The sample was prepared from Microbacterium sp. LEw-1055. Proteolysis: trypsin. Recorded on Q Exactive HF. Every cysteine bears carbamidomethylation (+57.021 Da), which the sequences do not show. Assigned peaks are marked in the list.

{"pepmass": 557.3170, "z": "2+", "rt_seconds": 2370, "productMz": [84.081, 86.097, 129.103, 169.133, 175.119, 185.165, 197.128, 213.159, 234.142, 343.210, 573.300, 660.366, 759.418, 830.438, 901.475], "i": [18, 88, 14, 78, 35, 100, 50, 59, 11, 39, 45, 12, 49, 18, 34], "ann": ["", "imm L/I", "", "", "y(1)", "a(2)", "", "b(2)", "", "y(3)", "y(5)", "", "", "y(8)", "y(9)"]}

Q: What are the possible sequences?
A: VLAASVTEPAR
Match confidence: 0.99
Alternatives: none in contention